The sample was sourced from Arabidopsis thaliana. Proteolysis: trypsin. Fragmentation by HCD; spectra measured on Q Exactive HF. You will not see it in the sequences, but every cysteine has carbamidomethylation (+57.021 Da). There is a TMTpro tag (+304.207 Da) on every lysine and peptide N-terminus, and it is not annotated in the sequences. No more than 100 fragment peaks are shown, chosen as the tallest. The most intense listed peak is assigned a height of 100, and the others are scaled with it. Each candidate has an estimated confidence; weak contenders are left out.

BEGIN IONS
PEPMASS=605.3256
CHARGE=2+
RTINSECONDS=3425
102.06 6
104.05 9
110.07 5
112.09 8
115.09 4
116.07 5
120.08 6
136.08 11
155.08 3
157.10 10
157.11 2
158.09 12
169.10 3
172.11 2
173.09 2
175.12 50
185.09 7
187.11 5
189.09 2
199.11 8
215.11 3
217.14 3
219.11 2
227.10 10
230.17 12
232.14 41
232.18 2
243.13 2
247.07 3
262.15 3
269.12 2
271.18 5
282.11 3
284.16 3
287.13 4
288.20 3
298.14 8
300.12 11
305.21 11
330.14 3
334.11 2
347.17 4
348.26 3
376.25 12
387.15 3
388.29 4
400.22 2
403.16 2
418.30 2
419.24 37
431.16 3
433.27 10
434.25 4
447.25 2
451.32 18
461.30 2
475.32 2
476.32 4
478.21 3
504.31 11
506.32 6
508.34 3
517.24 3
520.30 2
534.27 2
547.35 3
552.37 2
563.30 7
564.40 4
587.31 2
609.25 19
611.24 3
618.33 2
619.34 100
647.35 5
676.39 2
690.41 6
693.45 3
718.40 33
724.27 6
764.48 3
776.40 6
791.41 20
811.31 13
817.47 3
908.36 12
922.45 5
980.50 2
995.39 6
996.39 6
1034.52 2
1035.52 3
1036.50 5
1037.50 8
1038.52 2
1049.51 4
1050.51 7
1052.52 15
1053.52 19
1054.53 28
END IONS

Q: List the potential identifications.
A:
1) EEIDMLR [0.99]

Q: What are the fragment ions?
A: immonium E at 102.06; immonium M at 104.05; immonium R-NH3 at 112.09; y1-H2O at 157.11; y1-NH3 at 158.09; y1 at 175.12; y2-NH3 at 271.18; y2 at 288.20; whole tag at 305.21; y3 at 419.24; b1 at 434.25; y4-NH3 at 517.24; y4 at 534.27; b2 at 563.30; y5 at 647.35; b3 at 676.39; y6 at 776.40; b4 at 791.41; b5 at 922.45
Likely co-fragmented peptide: AGADVVSPSDMMDGR (3+), giving y2 at 232.14; y3 at 347.17; b2 at 433.27; y4 at 478.21; b3 at 504.31; y5 at 609.25; b4 at 619.34; b5 at 718.40; y6 at 724.27; y7 at 811.31; b6 at 817.47; y8 at 908.36; y9 at 995.39